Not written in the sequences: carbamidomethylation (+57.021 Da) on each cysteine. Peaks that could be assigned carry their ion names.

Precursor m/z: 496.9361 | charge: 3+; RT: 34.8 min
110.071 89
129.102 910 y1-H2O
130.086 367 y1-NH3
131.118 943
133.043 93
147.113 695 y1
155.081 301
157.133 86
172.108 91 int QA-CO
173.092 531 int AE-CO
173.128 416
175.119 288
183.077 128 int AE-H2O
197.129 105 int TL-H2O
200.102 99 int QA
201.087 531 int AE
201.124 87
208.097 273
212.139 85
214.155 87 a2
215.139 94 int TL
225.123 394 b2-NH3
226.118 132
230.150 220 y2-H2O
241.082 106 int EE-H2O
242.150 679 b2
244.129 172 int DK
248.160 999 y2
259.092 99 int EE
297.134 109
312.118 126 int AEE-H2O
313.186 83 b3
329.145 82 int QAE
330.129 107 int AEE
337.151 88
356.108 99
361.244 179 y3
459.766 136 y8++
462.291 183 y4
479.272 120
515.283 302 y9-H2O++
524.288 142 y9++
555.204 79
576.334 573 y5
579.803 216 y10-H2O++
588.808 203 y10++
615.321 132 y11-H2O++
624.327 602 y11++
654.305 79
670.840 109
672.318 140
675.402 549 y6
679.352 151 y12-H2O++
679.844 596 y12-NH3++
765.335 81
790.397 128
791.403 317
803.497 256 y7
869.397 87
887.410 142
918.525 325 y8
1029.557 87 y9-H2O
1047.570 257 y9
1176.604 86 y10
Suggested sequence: LQAEEDKVNTLTK (99%)
Modified residues: none | Theoretical neutral mass: 1487.7831 Da | Precursor mass error: +2.2 ppm | Bond coverage: 11 of 12 | Precursor neutral mass: 1487.786 Da

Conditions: Organism of origin: Homo sapiens. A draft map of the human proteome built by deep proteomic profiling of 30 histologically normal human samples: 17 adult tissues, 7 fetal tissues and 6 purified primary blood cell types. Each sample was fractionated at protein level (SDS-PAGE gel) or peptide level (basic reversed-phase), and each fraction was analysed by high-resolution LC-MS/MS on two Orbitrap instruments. Experimental condition: clinical group: histologically normal; time: adult; material: heart; extract: SDS-PAGE gel protein fractionation; method: gel fractionation, LTQ Orbitrap Elite; fraction: 07. Precursor fragmentation: HCD.